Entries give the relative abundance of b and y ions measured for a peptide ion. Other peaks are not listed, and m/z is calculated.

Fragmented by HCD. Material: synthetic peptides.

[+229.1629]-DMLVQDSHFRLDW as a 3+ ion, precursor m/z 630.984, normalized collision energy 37
BEGIN PEAKS
205.097;7 (y1),
320.124;4 (y2),
345.197;18 (b1),
437.222;13 (y6²⁺),
476.238;53 (b2),
480.738;7 (y7²⁺),
538.251;1 (y8²⁺),
578.287;2 (b8²⁺),
589.322;100 (b3),
651.821;1 (b9²⁺),
688.390;35 (b4),
729.872;1 (b10²⁺),
736.378;23 (y5),
816.449;3 (b5),
843.927;2 (b12²⁺),
873.437;8 (y6),
931.476;10 (b6),
960.469;8 (y7),
1018.508;4 (b7),
1075.496;7 (y8),
1203.554;3 (y9)
END PEAKS

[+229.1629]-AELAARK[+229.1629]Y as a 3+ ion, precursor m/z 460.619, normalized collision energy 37
BEGIN PEAKS
182.081;9 (y1),
301.207;19 (b1),
419.261;6 (y5²⁺),
421.258;15 (b6²⁺),
430.250;100 (b2),
475.803;42 (y6²⁺),
539.339;60 (y2),
540.324;29 (y7²⁺),
543.334;80 (b3),
614.371;68 (b4),
685.408;20 (b5),
766.477;3 (y4),
837.514;4 (y5),
841.509;8 (b6)
END PEAKS

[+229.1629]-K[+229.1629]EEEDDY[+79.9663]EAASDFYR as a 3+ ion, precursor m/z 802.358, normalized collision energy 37
BEGIN PEAKS
175.119;56 (y1),
294.218;9 (b1²⁺),
338.182;9 (y2),
358.739;19 (b2²⁺),
423.260;28 (b3²⁺),
485.251;79 (y3),
487.782;24 (b4²⁺),
545.295;74 (b5²⁺),
587.428;5 (b1),
600.278;6 (y4),
602.809;100 (b6²⁺),
687.310;16 (y5),
724.323;24 (b7²⁺),
758.347;17 (y6),
788.845;41 (b8²⁺),
824.363;33 (b9²⁺),
829.384;24 (y7),
845.513;3 (b3),
859.882;10 (b10²⁺),
903.398;3 (b11²⁺),
958.427;10 (y8),
960.911;24 (b12²⁺),
974.556;3 (b4),
1034.445;4 (b13²⁺),
1089.583;3 (b5),
1115.977;7 (b14²⁺),
1201.456;13 (y9),
1204.610;3 (b6),
1316.483;9 (y10),
1431.510;4 (y11)
END PEAKS